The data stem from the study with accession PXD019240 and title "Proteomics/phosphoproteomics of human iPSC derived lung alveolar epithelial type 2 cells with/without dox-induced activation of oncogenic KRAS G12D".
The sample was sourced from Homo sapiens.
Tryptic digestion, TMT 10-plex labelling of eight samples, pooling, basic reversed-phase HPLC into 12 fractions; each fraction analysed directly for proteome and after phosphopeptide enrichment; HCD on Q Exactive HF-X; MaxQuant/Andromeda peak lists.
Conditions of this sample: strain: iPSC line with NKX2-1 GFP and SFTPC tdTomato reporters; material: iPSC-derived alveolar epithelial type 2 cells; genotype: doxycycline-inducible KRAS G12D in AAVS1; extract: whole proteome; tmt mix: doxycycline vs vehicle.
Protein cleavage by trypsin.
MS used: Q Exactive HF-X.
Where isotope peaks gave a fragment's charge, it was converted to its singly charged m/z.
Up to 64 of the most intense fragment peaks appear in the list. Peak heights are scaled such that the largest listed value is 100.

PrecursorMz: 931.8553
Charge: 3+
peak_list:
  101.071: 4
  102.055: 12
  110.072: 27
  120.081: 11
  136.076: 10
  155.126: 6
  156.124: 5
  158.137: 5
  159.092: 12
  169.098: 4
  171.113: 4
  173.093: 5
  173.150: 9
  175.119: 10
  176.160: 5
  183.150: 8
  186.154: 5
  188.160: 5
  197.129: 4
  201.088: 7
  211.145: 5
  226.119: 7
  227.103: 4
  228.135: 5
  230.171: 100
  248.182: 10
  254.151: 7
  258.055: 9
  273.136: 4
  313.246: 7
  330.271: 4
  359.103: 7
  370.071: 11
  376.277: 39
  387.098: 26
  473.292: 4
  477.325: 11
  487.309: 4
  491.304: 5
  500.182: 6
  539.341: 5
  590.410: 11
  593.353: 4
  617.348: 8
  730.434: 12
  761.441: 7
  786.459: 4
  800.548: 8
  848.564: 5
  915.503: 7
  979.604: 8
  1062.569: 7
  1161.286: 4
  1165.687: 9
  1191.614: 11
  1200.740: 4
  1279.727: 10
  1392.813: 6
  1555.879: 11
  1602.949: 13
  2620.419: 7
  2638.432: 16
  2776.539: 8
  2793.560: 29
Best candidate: EAVEK(tmt)EFEPLLNWMK(tmt)DK(tmt) (near certain)
PTMs: a TMT 6/10/11-plex tag on K5, a TMT 6/10/11-plex tag on K15 and a TMT 6/10/11-plex tag on K17 | Elemental formula: C120[13C]12H208N25[15N]3O35S | Calculated monoisotopic mass: 2792.5391 Da | Matched intensity: 47% | Cleavages seen: 12 of 16 | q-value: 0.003 | Precursor neutral mass: 2792.544 Da
Interpreted peaks: 102.055 is a1, 120.081 is Imm-F, 159.092 is Imm-W, 173.093 is a2, 201.088 is b2, 230.171 is tag ion, 376.277 is y1, 473.292 is y2-H2O, 491.304 is y2, 786.459 is b5, 848.564 is y3, 915.503 is b6, 979.604 is y4, 1062.569 is b7, 1165.687 is y5, 1191.614 is b8, 1279.727 is y6, 1392.813 is y7, 1602.949 is y9, 2793.560 is parent